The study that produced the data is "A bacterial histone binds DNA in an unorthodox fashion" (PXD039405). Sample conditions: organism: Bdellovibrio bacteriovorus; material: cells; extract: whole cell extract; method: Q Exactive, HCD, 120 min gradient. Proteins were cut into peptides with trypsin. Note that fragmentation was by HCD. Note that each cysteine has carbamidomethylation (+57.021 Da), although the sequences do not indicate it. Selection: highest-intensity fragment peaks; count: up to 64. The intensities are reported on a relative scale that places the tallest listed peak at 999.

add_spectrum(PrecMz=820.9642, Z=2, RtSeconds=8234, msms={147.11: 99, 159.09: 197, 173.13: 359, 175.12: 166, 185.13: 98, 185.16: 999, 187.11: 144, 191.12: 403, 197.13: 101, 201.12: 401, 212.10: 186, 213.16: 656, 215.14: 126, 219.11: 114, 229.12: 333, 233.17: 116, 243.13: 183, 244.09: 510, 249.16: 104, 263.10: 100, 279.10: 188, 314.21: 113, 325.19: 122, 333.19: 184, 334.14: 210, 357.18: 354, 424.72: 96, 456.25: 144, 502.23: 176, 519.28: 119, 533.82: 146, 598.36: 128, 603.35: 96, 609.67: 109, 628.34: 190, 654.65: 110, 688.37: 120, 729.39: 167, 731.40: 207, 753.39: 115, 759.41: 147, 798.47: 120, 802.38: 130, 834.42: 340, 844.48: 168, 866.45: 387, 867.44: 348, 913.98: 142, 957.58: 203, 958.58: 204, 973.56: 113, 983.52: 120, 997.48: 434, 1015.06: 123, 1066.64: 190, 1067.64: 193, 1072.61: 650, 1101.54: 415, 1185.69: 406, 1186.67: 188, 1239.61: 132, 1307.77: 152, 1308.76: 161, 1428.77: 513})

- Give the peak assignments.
  y6 (731.40), y7 (844.48), y8 (957.58), y9 (1072.61), y10 (1185.69), y12 (1428.77), b2 (213.16), b4 (456.25), b9 (1066.64), b9²⁺ (533.82), b11 (1307.77), a2 (185.16), int(LTV) (314.21), int(LDQ) (357.18), b9 M+1 (1067.64)

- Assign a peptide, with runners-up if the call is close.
  VLDQLDLLRQLTVD
Probability: 99%
Could also be: nothing close